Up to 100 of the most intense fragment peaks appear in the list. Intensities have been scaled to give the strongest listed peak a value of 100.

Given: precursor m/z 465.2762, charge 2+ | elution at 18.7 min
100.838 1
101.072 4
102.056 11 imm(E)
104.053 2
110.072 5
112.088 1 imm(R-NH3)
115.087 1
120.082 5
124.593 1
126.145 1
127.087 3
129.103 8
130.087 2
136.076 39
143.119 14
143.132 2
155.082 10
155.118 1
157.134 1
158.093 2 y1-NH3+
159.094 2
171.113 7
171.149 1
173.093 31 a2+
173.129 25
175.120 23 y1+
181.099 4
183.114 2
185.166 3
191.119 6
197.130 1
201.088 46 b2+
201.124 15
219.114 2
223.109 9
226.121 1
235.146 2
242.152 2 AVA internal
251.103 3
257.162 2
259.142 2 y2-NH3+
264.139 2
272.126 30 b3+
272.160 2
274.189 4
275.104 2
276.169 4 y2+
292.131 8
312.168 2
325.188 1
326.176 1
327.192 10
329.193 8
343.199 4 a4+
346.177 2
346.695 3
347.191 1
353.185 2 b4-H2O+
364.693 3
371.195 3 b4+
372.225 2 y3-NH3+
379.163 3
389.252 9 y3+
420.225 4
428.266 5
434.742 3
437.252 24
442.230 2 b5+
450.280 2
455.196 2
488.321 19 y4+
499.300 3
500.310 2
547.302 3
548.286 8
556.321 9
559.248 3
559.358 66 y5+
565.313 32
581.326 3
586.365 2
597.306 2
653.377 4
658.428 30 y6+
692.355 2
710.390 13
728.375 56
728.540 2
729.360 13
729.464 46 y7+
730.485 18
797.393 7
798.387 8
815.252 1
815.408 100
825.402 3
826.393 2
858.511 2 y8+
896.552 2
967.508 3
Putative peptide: AEAVAVLTR - very high
PTMs: none
Molecular formula: C40H72N12O13
Precursor mass error: +3.9 ppm
Explained intensity: 37%
Backbone bonds with an ion: 8 of 8
From protein: FecR family protein (SAMN02745219_00178, A0A1M6AKB5)
Order not fixed by the main ion series: none

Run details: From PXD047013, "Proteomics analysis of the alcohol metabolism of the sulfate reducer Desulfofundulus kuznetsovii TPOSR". The sample was obtained from Desulfofundulus sp. TPOSR. Conditions of this sample: strain: TPOSR (DSM 110707); genome: GCF_011393055.1; material: cells; treatment: lactate (20 mM) as electron donor; time: mid-exponential phase. The proteins had been digested by trypsin. Measured on Orbitrap Exploris 480 (HCD).